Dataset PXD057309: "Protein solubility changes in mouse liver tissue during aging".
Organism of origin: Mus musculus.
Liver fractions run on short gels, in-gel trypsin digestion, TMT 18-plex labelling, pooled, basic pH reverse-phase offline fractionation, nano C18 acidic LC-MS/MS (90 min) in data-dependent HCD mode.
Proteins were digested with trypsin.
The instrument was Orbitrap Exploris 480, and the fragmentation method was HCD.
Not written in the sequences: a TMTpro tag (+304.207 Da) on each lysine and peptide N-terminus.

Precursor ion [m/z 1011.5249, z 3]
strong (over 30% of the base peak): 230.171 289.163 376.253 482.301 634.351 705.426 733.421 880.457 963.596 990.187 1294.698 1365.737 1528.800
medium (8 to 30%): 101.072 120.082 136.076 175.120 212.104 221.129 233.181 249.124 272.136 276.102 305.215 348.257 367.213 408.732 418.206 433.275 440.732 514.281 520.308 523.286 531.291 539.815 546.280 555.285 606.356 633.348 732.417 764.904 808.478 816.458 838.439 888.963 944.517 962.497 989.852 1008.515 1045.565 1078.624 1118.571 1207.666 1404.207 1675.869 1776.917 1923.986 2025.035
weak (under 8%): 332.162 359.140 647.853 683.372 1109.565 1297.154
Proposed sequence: AGSNVM(+15.99)QTFTFYASEDKLENR
Match probability: 0.99
Theoretical neutral mass: 3031.5206 Da
Mass error: +10.6 ppm
Observed mass: 3031.553 Da
Order not fixed by the main ion series: none
Peak identities:
* 175.120 = y1
* 289.163 = y2
* 418.206 = y3
* 531.291 = y4
* 963.596 = y5
* 482.301 = y5^2+
* 1078.624 = y6
* 539.815 = y6^2+
* 1207.666 = y7
* 1294.698 = y8
* 647.853 = y8^2+
* 1365.737 = y9
* 683.372 = y9^2+
* 1528.800 = y10
* 764.904 = y10^2+
* 1675.869 = y11
* 838.439 = y11^2+
* 1776.917 = y12
* 888.963 = y12^2+
* 1923.986 = y13
* 962.497 = y13^2+
* 2025.035 = y14
* 376.253 = b1
* 433.275 = b2
* 520.308 = b3
* 634.351 = b4
* 733.421 = b5
* 880.457 = b6
* 1008.515 = b7
* 1109.565 = b8
* 272.136 = y2-NH3
* 816.458 = b6-CH4SO
* 944.517 = b7-CH4SO
* 1045.565 = b8-CH4SO
* 348.257 = a1
* 606.356 = a4
* 705.426 = a5
* 990.187 = precursor-CH4SO^3+
* 221.129 = int TF-CO
* 249.124 = int TF
* 276.102 = int M(+15.99)Q
* 101.072 = Imm-Q
* 120.082 = Imm-F
* 136.076 = Imm-Y
* 305.215 = intact tag